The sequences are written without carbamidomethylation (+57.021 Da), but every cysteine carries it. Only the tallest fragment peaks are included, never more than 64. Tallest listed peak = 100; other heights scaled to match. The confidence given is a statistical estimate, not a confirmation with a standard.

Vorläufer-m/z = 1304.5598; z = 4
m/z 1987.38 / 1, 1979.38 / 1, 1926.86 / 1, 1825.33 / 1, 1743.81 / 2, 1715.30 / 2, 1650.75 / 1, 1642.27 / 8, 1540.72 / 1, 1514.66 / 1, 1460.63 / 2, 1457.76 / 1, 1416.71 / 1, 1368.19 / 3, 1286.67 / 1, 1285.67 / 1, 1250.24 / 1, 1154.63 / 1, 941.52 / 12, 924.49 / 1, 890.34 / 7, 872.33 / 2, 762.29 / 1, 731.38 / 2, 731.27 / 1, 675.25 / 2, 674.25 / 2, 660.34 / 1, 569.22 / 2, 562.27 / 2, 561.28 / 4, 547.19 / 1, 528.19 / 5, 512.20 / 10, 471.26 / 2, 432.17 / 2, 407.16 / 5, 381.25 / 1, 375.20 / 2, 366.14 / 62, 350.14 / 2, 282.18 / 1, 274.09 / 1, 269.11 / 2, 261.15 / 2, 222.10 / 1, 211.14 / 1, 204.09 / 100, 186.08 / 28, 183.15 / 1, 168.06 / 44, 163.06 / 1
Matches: {"MHYDQSQPPYYN(HexNAc5Hex6Fuc1)VTAMNVPIAVWNGGK as its M+1 isotope": "90%"}
Elemental formula: C221H337N41O99S2
Theoretical neutral mass: 5213.2038 Da
Precursor neutral mass: 5214.210 Da (M+1 peak)
Annotation:
* 261.15 = y3
* 375.20 = y4
* 561.28 = y5
* 660.34 = y6
* 731.38 = y7
* 941.52 = y9
* 471.26 = y9++
* 1154.63 = y11
* 1285.67 = y12
* 1457.76 = y14
* 269.11 = b2
* 432.17 = b3
* 547.19 = b4
* 675.25 = b5
* 762.29 = b6
* 890.34 = b7
* 924.49 = y9-NH3
* 872.33 = b7-H2O
* 168.06 = oxonium HexNAc-2H2O
* 186.08 = oxonium HexNAc-H2O
* 204.09 = oxonium HexNAc
* 366.14 = oxonium HexHexNAc
* 512.20 = oxonium HexHexNAcFuc
* 528.19 = oxonium Hex2HexNAc
* 1540.72 = Y0++
* 1642.27 = Y1++
* 1715.30 = Y1+Fuc++
* 1743.81 = Y2++
* 183.15 = internal PI-CO
* 211.14 = internal PI
* 282.18 = internal PIA
* 381.25 = internal VPIA
* 1286.67 = y12 iso1

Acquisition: The sample was digested using trypsin. MS/MS fragmentation: HCD.